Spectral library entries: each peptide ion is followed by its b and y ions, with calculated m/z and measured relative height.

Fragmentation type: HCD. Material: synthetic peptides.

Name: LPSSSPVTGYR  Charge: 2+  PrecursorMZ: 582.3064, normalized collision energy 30
peak 175.119 20 "y1";
peak 211.144 130 "b2";
peak 298.176 50 "b3";
peak 346.690 40 "y6²⁺";
peak 385.208 20 "b4";
peak 390.206 20 "y7²⁺";
peak 395.204 20 "y3";
peak 472.240 50 "b5";
peak 496.251 50 "y4";
peak 525.764 1000 "y10²⁺";
peak 595.320 20 "y5";
peak 692.373 360 "y6";
peak 779.405 140 "y7";
peak 866.437 190 "y8";
peak 953.469 430 "y9";
peak 1050.521 100 "y10"

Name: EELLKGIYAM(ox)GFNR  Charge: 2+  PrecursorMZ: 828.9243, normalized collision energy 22
peak 175.119 30 "y1";
peak 259.092 40 "b2";
peak 372.177 330 "b3";
peak 485.261 320 "b4";
peak 493.252 80 "y4";
peak 586.798 250 "y10²⁺";
peak 613.356 130 "b5";
peak 640.287 30 "y5";
peak 643.340 140 "y11²⁺";
peak 670.377 90 "b6";
peak 699.882 320 "y12²⁺";
peak 711.324 100 "y6";
peak 764.403 120 "y13²⁺";
peak 783.461 240 "b7";
peak 874.388 350 "y7";
peak 946.524 80 "b8";
peak 987.472 90 "y8";
peak 1044.493 1000 "y9";
peak 1172.588 170 "y10"

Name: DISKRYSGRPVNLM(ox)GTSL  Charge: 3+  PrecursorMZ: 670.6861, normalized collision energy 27
peak 132.102 468 "y1";
peak 219.134 1000 "y2";
peak 229.118 38 "b2";
peak 320.182 51 "y3";
peak 377.203 25 "y4";
peak 532.286 101 "b9²⁺";
peak 630.346 63 "b11²⁺";
peak 687.368 165 "b12²⁺";
peak 743.910 418 "b13²⁺";
peak 817.428 785 "b14²⁺";
peak 845.938 595 "b15²⁺";
peak 847.954 51 "y15²⁺";
peak 891.470 101 "y16²⁺";
peak 896.462 886 "b16²⁺";
peak 939.978 607 "b17²⁺"

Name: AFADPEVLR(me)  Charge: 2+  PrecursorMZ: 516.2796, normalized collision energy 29
peak 189.135 60 "y1";
peak 219.113 590 "b2";
peak 290.150 100 "b3";
peak 302.219 30 "y2";
peak 314.195 260 "y5²⁺";
peak 371.708 30 "y6²⁺";
peak 401.287 40 "y3";
peak 405.177 80 "b4";
peak 480.761 10 "y8²⁺";
peak 530.330 40 "y4";
peak 627.382 1000 "y5";
peak 742.409 270 "y6";
peak 813.446 620 "y7"

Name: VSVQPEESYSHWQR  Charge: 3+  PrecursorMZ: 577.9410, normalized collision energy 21
peak 187.108 110 "b2";
peak 286.176 30 "b3";
peak 414.235 110 "b4";
peak 482.225 10 "y7²⁺";
peak 546.747 20 "y8²⁺";
peak 611.268 10 "y9²⁺";
peak 659.794 1000 "y10²⁺";
peak 715.323 150 "b12²⁺";
peak 723.823 160 "y11²⁺";
peak 773.358 170 "y12²⁺";
peak 816.874 170 "y13²⁺"